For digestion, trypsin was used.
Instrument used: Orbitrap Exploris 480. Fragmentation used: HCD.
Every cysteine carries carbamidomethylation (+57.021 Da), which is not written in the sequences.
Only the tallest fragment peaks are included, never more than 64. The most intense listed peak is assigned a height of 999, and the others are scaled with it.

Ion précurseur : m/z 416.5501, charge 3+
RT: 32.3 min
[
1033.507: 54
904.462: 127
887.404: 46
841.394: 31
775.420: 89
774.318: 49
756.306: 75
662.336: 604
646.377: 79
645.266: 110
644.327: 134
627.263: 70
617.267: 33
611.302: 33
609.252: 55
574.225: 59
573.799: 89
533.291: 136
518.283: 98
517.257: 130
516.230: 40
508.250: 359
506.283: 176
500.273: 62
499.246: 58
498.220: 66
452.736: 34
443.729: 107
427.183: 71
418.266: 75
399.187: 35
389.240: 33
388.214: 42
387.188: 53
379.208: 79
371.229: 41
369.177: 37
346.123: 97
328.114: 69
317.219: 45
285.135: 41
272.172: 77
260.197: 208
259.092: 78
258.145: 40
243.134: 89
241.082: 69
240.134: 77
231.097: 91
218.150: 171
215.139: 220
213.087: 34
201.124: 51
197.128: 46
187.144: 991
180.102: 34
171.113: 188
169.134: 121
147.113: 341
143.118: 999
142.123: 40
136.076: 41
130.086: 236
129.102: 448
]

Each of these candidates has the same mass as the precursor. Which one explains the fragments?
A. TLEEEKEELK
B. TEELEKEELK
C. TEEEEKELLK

Option A: TLEEEKEELK. Matches (b and y ions) = 13 for A, 9 for B and 5 for C.

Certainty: 99%
Annotation: 187.144 a2, 129.102 y1-H2O, 508.250 y8-H2O^2, 147.113 y1, 130.086 y1-NH3, 215.139 b2, 260.197 y2, 517.257 y8^2, 904.462 y7, 443.729 y7-H2O^2, 518.283 y4, 231.097 int. EE-CO, 775.420 y6, 243.134 int. LE, 573.799 y9^2, 379.208 y6-H2O^2, 646.377 y5, 259.092 int. EE, 240.134 int. EK-H2O, 241.082 int. EE-H2O, 500.273 y4-H2O, 1033.507 y8, 387.188 int. EEK, 197.128 b2-H2O, 388.214 y6^2, 371.229 y3-H2O, 516.230 int. EEEK, 258.145 int. EK, 369.177 int. EEK-H2O, 452.736 y7^2, 389.240 y3, 841.394 b7-H2O